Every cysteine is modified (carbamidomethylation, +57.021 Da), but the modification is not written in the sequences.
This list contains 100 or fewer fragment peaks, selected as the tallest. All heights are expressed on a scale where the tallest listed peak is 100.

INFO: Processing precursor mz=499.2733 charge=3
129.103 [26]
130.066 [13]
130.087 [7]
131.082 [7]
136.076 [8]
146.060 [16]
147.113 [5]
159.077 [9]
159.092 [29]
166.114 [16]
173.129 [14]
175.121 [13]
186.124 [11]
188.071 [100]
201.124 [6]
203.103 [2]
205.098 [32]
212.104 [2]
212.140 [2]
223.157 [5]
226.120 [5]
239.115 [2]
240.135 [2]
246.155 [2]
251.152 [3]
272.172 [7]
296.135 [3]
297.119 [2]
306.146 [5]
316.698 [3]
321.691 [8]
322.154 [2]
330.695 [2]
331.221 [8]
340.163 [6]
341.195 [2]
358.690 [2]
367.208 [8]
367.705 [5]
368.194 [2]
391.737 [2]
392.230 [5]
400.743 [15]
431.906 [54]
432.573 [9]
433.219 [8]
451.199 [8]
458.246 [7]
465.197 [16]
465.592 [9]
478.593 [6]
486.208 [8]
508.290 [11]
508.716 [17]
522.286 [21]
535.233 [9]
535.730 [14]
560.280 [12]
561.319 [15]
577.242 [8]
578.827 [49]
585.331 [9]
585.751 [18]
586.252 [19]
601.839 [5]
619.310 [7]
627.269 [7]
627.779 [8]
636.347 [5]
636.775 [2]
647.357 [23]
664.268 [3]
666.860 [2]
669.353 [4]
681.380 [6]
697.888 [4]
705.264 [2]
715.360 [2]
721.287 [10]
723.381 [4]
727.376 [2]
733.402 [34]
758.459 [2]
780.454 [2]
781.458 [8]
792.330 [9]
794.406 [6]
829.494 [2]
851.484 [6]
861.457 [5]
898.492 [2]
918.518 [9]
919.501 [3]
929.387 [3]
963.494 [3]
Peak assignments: y10+++ (431.906), y9++ (578.827), y10++ (647.357), y8++ (522.286), y2++ (166.114), y6++ (400.743), y1 (175.121), y11+++ (465.592), y2 (331.221), b3 (340.163), y6-NH3++ (392.230), y11++ (697.888), b2 (203.103), y6-H2O++ (391.737), b3-H2O (322.154)
Plausible peptides:
1. TTHIQDQILDRR (confidence 90%)
Modified residues: none; Intensity explained: 25%; Cleavages seen: 7 of 11; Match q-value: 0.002; Order taken from the database: Q5-D6, Q7-D10

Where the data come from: The digest was prepared with trypsin. Data were collected with HCD fragmentation on Q Exactive.